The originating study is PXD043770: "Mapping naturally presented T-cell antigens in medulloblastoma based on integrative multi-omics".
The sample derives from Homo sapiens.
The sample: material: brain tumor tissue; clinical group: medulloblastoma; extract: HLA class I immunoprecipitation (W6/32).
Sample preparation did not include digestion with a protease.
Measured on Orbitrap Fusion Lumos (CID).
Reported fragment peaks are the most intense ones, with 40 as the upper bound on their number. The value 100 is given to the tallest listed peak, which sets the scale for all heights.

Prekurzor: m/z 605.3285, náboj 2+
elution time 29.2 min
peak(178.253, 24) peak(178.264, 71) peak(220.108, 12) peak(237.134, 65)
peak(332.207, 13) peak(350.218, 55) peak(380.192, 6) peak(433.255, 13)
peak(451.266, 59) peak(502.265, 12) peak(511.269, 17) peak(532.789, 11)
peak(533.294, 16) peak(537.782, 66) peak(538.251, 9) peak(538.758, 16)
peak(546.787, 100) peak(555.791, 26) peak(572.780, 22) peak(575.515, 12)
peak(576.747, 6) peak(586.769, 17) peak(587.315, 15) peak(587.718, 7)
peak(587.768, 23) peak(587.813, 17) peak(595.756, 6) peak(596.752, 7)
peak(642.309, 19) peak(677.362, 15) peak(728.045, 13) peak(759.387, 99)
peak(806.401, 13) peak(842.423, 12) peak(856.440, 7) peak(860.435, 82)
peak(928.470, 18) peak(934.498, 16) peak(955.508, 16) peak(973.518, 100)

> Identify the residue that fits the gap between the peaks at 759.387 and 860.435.
The residue mass of threonine (T) is 101.048, which matches the gap of 101.048.

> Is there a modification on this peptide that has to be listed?
No, none.

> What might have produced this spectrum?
{"VHLTPEEKSAV": 0.99}

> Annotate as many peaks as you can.
b_2 = 237.13 | b_3-H2O = 332.21 | b_3 = 350.22 | b_4-H2O = 433.26 | b_4 = 451.27 | b_9-H2O 2+ = 502.27 | b_9 2+ = 511.27 | y_5 = 533.29 | b_10-H2O 2+ = 537.78 | b_10 2+ = 546.79 | y_10 2+ = 555.79 | internal PEEKSA = 642.31 | b_6 = 677.36 | y_7 = 759.39 | b_7 = 806.40 | y_8-H2O = 842.42 | y_8 = 860.44 | b_8 = 934.50 | y_9-H2O = 955.51 | y_9 = 973.52

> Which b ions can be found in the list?
b2, b3, b4, b6, b7, b8, b9 and b10.

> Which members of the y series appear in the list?
y5, y7, y8, y9 and y10.

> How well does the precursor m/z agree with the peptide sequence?
m/z calculated: 605.3273. Resulting error: +1.9 ppm.